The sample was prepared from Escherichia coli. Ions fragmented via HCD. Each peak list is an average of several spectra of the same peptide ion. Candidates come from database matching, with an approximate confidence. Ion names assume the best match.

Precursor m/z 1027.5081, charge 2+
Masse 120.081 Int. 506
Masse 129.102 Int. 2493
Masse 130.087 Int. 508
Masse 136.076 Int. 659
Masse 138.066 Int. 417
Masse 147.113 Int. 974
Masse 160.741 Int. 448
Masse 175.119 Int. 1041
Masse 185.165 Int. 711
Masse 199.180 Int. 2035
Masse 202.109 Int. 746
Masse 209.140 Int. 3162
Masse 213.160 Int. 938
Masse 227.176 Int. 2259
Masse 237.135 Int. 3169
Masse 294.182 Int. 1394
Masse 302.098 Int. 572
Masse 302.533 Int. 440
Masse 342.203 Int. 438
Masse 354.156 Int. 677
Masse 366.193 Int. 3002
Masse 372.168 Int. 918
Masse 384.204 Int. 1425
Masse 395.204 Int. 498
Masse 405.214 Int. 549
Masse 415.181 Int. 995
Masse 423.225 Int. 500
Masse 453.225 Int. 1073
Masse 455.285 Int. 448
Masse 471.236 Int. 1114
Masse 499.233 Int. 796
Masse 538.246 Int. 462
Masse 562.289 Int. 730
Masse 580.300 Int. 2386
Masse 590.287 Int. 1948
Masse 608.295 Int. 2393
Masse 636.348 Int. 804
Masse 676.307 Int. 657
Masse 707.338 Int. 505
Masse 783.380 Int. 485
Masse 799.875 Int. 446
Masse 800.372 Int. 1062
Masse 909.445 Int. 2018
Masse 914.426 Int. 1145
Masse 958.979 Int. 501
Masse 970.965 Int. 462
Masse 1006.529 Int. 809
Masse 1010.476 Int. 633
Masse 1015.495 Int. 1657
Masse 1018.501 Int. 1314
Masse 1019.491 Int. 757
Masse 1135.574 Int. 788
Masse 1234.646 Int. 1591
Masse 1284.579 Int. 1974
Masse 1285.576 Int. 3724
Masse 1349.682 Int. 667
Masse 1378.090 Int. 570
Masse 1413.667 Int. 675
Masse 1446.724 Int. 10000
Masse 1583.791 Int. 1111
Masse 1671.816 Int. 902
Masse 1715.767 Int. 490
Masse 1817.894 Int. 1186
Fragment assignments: {"120.081": "Imm-F", "136.076": "Imm-Y", "175.119": "y1", "209.140": "a2", "237.135": "b2", "354.156": "internal-FSH-H2O", "366.193": "b3-H2O", "372.168": "internal-FSH", "384.204": "b3", "395.204": "y3", "453.225": "b4-H2O", "471.236": "b4", "580.300": "a5", "590.287": "b5-H2O", "608.295": "b5", "636.348": "y5", "909.445": "y15 2+", "958.979": "y16 2+", "1006.529": "y8", "1018.501": "prec-H2O 2+", "1135.574": "y9", "1234.646": "y10", "1349.682": "y11", "1446.724": "y12", "1583.791": "y13", "1817.894": "y15"}
Call: HVFSHPDVEQLELQGYR - 0.99
Modified residues: none | Elemental formula: C92H136N26O28 | Explained intensity: 56% | Residues the ladder does not order: Q10-E12, L13-Q14, G15-Y16